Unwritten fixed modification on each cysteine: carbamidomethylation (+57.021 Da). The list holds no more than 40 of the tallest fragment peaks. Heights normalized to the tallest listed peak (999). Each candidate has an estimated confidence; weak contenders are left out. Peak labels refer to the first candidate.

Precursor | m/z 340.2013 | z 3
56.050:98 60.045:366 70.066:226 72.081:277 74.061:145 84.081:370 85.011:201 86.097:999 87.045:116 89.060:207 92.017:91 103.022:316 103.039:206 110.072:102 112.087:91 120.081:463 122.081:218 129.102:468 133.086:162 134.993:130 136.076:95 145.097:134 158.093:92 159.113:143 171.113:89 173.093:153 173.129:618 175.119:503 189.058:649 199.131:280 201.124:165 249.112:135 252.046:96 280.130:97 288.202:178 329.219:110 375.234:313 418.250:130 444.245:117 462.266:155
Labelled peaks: 175.119 is y1 +R; 288.202 is y2 +L; 375.234 is y3 +S; 462.266 is y4 +S; 201.124 is b2 +SL; 329.219 is b3 +K; 444.245 is b4 +D; 158.093 is y1-17; 60.045 is a1; 173.129 is a2; 84.081 is imm. K-17; 86.097 is imm. L/I; 112.087 is imm. R-17
Interpretation: SLKDLSSLR (0.99)
PTMs: none; Error: +0.2 ppm; Cleavages seen: 7 of 8; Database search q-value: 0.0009; Species: Saccharomyces cerevisiae; Order not fixed by the main ion series: S1-L2

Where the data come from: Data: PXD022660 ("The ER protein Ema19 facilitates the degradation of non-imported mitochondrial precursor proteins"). The study's record names Chlamydomonas reinhardtii and Saccharomyces cerevisiae. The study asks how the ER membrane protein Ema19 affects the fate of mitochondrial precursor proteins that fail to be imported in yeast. Experimental condition: material: cell lysate; medium: full medium with 2% glucose; extract: GFP-Trap co-immunoprecipitation, on-bead tryptic digest. Proteins were subjected to digestion with trypsin. Measurements were performed with Q Exactive HF as the instrument. The software merged each recognised isotope cluster into one peak at charge 1.